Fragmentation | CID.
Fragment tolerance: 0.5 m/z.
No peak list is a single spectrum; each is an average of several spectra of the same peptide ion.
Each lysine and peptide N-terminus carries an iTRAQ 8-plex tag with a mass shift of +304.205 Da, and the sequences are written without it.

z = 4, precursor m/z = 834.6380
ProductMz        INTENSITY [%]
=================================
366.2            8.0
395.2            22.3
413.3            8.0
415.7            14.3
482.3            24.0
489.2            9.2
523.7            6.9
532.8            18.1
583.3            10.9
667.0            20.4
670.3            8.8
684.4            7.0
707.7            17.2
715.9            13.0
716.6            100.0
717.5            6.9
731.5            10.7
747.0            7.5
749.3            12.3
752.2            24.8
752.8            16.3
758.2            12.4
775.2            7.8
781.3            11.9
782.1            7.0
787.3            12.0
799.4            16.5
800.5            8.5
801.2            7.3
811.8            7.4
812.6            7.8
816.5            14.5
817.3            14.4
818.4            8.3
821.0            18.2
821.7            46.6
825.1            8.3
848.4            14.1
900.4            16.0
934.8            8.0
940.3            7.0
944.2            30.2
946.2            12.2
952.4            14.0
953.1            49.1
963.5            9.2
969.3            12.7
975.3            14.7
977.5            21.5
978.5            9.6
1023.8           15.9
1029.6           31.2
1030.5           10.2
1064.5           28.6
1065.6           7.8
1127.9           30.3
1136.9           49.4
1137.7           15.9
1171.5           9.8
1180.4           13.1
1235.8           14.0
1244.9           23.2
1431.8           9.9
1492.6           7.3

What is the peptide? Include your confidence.
SANATVESPNGVPASTSDTDTETDTTSYGR (99%)

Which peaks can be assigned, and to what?
395.2 [y3], 482.3 [y4], 583.3 [y5], 684.4 [y6], 716.6 [b12++], 731.5 [y13++ or b5-H2O], 749.3 [b5], 775.2 [y14++], 781.3 [y7-H2O], 782.1 [y7-H2O M+1], 799.4 [y7], 800.5 [y7 M+1], 816.5 [y15-H2O++], 848.4 [b6], 900.4 [y8], 944.2 [y18-H2O++], 953.1 [y18++], 977.5 [b7], 978.5 [b7 M+1], 1029.6 [y9], 1030.5 [y9 M+1], 1064.5 [b8], 1065.6 [b8 M+1], 1136.9 [y22++], 1180.4 [y23++], 1244.9 [y24++], 1431.8 [b12]

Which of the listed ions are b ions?
b5, b6, b7, b8 and b12.